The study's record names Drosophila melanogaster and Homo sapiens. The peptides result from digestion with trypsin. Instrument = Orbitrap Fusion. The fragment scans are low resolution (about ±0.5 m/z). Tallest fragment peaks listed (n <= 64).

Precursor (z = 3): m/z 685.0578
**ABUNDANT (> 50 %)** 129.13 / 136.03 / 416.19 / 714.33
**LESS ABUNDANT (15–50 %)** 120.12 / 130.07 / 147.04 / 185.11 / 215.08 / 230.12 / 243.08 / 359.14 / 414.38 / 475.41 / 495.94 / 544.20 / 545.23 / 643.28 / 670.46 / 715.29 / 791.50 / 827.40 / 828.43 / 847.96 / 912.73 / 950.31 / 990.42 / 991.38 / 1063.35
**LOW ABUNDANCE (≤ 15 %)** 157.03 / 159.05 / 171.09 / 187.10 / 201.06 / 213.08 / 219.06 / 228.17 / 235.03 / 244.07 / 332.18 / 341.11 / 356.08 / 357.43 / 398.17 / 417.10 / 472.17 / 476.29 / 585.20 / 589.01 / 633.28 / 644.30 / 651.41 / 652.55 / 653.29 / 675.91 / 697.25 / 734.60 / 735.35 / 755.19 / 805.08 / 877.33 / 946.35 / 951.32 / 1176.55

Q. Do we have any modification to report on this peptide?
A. Nope.

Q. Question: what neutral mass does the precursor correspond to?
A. 2052.152 Da = 3 × (m/z − 1.00728).

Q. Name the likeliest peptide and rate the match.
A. TKEIIEYSVYLAVKPTAK
Conf.: 99%

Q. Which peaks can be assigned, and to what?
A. 129.13 -> y_1-H2O, 136.03 -> immonium Y, 147.04 -> y_1, 201.06 -> y_2-NH3, 213.08 -> b_2-NH3, 230.12 -> b_2, 341.11 -> b_3-H2O, 359.14 -> b_3, 398.17 -> y_4-H2O, 414.38 -> y_8^2, 416.19 -> y_4, 417.10 -> y_4 iso1, 472.17 -> b_4, 495.94 -> y_9^2, 544.20 -> y_5, 585.20 -> b_5, 589.01 -> y_11^2, 643.28 -> y_6, 644.30 -> y_6 iso1, 670.46 -> y_12^2 or b_11^2, 714.33 -> y_7 or b_6, 791.50 -> y_14^2, 827.40 -> y_8, 847.96 -> y_15^2, 877.33 -> b_7, 912.73 -> y_16^2, 990.42 -> y_9, 991.38 -> y_9 iso1, 1176.55 -> y_11

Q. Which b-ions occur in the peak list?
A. b2, b3, b4, b5 and b7.

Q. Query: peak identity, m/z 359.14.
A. The ion observed at m/z 359.14 is b_3. It represents the first 3 residues (TKE), charge 1+.

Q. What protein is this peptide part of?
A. Host cell factor (Hcf, Q9V4C8, Drosophila melanogaster), residues 1372 to 1389.